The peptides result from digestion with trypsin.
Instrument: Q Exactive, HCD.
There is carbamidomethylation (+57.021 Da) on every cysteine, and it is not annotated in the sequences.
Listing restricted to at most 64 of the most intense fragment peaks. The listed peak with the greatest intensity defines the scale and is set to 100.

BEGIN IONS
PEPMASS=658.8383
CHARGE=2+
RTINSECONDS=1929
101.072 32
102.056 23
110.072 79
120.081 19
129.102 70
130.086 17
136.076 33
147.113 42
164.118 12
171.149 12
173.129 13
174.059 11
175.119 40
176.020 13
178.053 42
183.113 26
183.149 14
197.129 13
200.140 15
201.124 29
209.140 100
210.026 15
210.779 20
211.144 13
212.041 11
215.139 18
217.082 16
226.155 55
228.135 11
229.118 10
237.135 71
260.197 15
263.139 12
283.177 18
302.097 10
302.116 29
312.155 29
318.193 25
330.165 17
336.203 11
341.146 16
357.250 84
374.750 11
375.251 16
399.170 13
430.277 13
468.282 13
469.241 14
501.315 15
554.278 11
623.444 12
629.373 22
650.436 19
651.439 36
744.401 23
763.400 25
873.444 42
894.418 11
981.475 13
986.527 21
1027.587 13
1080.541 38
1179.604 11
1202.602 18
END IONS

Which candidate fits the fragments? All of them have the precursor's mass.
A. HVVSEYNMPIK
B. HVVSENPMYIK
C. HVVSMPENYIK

HVVSMPENYIK, candidate C. b and y ions with a match: 8 for A, 8 for B and 10 for C.

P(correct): 99%
Fragment assignments:
imm(E) 102.056
imm(H) 110.072
y1-H2O 129.102
y1-NH3 130.086
imm(Y) 136.076
y1 147.113
a2 209.140
b2 237.135
y2 260.197
b3-H2O 318.193
b3 336.203
int. PEN 341.146
b5 554.278
y6 763.400
b8 894.418
y8 981.475
y9 1080.541
y10 1179.604
Further peaks fit a co-eluting peptide: ISEIEDQAALAR, 2+, precursor 658.35. Ions: y1 175.119, b2 201.124, b3 330.165, y4 430.277, y5 501.315, y6 629.373, y7 744.401, y8 873.444, y9 986.527, y11 1202.602